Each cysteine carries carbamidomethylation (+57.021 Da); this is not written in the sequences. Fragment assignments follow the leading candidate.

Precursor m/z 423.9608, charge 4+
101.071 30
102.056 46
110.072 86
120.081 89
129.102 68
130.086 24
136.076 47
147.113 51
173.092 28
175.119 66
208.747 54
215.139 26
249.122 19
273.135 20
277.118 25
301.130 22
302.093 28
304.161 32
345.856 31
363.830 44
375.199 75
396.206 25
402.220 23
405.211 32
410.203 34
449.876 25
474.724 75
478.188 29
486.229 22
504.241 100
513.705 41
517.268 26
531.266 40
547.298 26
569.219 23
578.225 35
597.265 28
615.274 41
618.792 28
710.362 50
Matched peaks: y(1) at 175.119 | y(2) at 304.161 | y(3) at 375.199 | y(4) at 504.241 | b(6)^2+ at 410.203 | b(7)^2+ at 474.724 | b(8)^2+ at 531.266 | y(4)-18 at 486.229 | y(5)-17 at 615.274 | Q immonium at 101.071 | E immonium at 102.056 | F immonium at 120.081
Best hit: KEREEFELQEAER 99%
Elemental formula: C71H113N21O27; Explained intensity: 40%; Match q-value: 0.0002; Residues whose order the peaks leave open: K1-F6

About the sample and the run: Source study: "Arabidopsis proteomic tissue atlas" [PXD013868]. The sample was obtained from Arabidopsis thaliana. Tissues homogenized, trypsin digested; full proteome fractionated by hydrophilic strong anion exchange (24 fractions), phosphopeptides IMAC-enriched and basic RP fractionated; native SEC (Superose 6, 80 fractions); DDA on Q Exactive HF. Experimental condition: strain: Columbia-0; genotype: wild type. The enzyme used for digestion was trypsin. Acquired on Q Exactive HF with HCD.